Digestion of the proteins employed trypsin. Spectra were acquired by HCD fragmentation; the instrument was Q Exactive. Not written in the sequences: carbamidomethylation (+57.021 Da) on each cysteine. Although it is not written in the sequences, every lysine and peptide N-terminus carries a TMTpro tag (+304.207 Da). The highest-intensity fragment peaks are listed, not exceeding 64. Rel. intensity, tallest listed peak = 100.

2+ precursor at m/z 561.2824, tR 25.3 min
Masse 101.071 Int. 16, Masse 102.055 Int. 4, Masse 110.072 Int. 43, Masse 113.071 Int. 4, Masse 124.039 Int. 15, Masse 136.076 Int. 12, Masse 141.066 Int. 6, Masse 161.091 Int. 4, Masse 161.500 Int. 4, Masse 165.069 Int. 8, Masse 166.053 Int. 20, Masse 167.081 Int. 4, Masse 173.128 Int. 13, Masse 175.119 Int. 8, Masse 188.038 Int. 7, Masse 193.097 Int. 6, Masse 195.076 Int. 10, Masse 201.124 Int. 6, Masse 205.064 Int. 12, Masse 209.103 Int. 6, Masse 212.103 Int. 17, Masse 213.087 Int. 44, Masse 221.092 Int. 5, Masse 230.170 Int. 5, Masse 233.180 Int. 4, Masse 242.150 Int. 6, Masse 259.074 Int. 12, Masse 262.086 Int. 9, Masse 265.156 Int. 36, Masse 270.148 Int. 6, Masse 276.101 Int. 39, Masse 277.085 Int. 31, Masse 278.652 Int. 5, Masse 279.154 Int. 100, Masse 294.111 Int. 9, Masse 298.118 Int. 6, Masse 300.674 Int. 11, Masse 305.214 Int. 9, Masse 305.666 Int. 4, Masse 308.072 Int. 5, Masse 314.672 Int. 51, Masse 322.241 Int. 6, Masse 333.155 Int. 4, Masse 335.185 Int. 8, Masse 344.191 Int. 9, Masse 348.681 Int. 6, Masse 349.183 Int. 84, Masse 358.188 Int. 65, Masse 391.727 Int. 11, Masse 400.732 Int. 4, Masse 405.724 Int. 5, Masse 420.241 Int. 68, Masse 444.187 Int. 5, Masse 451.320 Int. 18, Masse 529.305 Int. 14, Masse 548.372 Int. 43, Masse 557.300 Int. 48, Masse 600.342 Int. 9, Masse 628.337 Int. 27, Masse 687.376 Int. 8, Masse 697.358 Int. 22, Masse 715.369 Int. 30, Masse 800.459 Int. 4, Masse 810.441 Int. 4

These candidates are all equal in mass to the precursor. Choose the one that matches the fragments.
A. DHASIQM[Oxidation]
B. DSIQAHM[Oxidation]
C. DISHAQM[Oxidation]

DHASIQM[Oxidation], candidate A. b and y ions matched: 7 for A, 2 for B and 3 for C.

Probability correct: 99%
Ions assigned: 349.183 = b4-H2O^2+, 420.241 = b1, 358.188 = b4^2+, 557.300 = b2, 110.072 = imm. H, 276.101 = y2-H2O, 277.085 = y2-NH3, 715.369 = b4, 628.337 = b3, 697.358 = b4-H2O, 166.053 = y1, 101.071 = imm. Q, 529.305 = a2, 173.128 = internal-SI-CO, 305.214 = tag ion, 294.111 = y2, 600.342 = a3, 687.376 = a4, 242.150 = internal-IQ, 201.124 = internal-SI, 209.103 = internal-HA, 405.724 = b5-H2O^2+, 102.055 = y1-CH4SO, 810.441 = b5-H2O